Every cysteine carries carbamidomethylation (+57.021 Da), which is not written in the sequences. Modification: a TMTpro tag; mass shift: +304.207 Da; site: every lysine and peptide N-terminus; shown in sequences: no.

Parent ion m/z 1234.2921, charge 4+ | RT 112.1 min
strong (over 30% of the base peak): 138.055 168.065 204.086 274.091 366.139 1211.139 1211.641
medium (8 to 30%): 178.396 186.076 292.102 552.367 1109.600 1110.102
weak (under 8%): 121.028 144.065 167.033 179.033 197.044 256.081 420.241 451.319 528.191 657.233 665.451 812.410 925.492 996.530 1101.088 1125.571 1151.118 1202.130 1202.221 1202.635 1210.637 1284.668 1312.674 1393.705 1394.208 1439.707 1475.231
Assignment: DASSFLAEWQN(HexNAc5Hex6Fuc1NeuAc2)ITK
Confidence: probable
Runners-up: n/a
PTMs: an N-glycan of composition HexNAc5Hex6Fuc1NeuAc2 on N11 | Formula: C192[13C]14H327N27[15N]4O105 | Theoretical neutral mass: 4933.1552 Da | Precursor error: -3.2 ppm | Share of listed intensity explained: 90% | Stretches of unproven order: A2-F5, W9-Q10
Assignments:
451.319 → y1
552.367 → y2
665.451 → y3
420.241 → b1
812.410 → b5
925.492 → b6
996.530 → b7
1125.571 → b8
1439.707 → b10
138.055 → HexNAc fragment oxonium
144.065 → HexNAc fragment oxonium
168.065 → HexNAc-2H2O oxonium
186.076 → HexNAc-H2O oxonium
204.086 → HexNAc oxonium
274.091 → NeuAc-H2O oxonium
292.102 → NeuAc oxonium
366.139 → HexHexNAc oxonium
528.191 → Hex2HexNAc oxonium
657.233 → HexHexNAcNeuAc oxonium
1109.600 → Y0++
1211.139 → Y1++
1312.674 → Y2++
1393.705 → Y3++
1110.102 → Y0++ 13C
1211.641 → Y1++ 13C
1394.208 → Y3++ 13C

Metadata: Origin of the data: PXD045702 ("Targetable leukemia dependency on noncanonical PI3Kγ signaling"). Material from Homo sapiens was analysed. Sample conditions: extract: phosphopeptide enrichment (Fe-NTA). enzyme=trypsin. Spectra were acquired by HCD fragmentation; the instrument was Orbitrap Fusion Lumos.